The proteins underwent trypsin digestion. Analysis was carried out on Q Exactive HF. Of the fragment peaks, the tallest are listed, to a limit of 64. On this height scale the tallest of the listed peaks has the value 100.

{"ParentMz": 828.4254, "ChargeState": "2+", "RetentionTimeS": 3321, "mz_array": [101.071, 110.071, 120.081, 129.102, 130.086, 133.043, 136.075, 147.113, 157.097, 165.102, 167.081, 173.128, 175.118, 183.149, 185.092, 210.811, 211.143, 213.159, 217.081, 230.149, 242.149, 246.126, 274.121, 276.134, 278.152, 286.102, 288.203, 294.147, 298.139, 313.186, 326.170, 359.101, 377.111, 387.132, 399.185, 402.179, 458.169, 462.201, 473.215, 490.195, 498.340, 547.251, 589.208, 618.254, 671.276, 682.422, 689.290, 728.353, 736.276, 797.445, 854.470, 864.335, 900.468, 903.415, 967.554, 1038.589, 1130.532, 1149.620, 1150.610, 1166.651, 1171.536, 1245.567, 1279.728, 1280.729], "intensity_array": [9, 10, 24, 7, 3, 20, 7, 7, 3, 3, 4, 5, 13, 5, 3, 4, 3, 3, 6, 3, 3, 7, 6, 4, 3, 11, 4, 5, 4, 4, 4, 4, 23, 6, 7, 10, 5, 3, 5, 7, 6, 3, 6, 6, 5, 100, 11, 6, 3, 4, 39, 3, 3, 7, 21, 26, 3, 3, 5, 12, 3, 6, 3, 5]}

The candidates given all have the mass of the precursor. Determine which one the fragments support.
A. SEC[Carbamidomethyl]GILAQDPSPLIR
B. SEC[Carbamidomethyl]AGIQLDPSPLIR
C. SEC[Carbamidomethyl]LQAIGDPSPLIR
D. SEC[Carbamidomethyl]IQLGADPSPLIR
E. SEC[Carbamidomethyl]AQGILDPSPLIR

C (SEC[Carbamidomethyl]LQAIGDPSPLIR).

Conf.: confident, 99%
Peak identities: 101.071 (imm. Q), 133.043 (imm. C(cam)), 157.097 (internal PS-CO), 167.081 (internal PS-H2O), 175.118 (y1+), 183.149 (internal PL-CO), 185.092 (internal PS), 211.143 (internal PL), 217.081 (b2+), 242.149 (internal LQ), 246.126 (internal C[Carbamidomethyl]L-CO), 274.121 (internal C[Carbamidomethyl]L), 288.203 (y2+), 313.186 (internal LQA), 359.101 (b3-H2O+), 377.111 (b3+), 402.179 (internal C[Carbamidomethyl]LQ), 462.201 (a4+), 473.215 (internal C[Carbamidomethyl]LQA), 490.195 (b4+), 498.340 (y4+), 618.254 (b5+), 671.276 (b6-H2O+), 682.422 (y6+), 689.290 (b6+), 797.445 (y7+), 854.470 (y8+), 967.554 (y9+), 1038.589 (y10+), 1149.620 (y11-NH3+), 1166.651 (y11+), 1279.728 (y12+), 1280.729 (y12+ iso1)